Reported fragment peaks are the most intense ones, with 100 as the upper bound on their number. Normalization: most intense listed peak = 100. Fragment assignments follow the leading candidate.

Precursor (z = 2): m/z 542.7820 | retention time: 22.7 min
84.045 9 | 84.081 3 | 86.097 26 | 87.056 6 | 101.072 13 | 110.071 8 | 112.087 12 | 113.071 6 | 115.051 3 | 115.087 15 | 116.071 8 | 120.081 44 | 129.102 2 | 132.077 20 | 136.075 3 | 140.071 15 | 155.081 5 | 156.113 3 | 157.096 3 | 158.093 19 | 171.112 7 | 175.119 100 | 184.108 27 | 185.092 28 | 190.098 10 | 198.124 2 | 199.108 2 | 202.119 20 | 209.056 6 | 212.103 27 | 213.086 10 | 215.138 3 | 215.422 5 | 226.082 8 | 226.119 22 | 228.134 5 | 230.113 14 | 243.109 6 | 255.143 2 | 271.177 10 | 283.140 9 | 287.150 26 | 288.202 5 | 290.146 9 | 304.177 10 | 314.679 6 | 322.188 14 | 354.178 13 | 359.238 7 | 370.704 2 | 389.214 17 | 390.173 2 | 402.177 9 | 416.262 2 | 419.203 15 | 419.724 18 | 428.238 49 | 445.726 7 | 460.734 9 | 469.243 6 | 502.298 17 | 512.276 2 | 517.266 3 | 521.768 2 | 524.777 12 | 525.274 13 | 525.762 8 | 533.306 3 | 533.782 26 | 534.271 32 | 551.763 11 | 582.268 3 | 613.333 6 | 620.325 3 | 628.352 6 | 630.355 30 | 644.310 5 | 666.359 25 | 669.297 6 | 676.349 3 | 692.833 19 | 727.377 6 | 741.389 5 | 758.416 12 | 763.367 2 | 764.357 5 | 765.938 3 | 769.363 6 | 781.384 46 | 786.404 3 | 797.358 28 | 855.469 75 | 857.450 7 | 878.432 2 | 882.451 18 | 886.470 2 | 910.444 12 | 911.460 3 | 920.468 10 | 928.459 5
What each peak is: 175.119 is y1; 288.202 is y2; 416.262 is y3; 666.359 is y5; 781.384 is y6; 469.243 is y7²⁺; 304.177 is b2; 419.203 is b3; 582.268 is b4; 669.297 is b5; 797.358 is b6; 910.444 is b7; 158.093 is y1-NH3; 271.177 is y2-NH3; 763.367 is y6-H2O; 764.357 is y6-NH3; 920.468 is y7-NH3; 460.734 is y7-NH3²⁺; 287.150 is b2-NH3; 402.177 is b3-NH3; 390.173 is b6-H2O²⁺; 769.363 is a6; 882.451 is a7; 533.782 is parent-H2O²⁺; 534.271 is parent-NH3²⁺; 84.045 is imm Q-NH3; 86.097 is imm L/I; 101.072 is imm Q; 112.087 is imm R-NH3; 120.081 is imm F; 136.075 is imm Y
Proposed sequence: FRDYSQLR [99%]
Modifications: none | Matched intensity: 43% | Bond coverage: 7 of 7 | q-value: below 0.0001 | Source protein: Zinc metalloendopeptidase (FRAAL4107, Q0RIC1) | Position in protein: 425-432 | Stretches of unproven order: none

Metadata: Sample source (organism): Frankia alni ACN14a. Sample details: strain: ACN14a. The proteins had been digested by trypsin. Analysis was carried out on Q Exactive.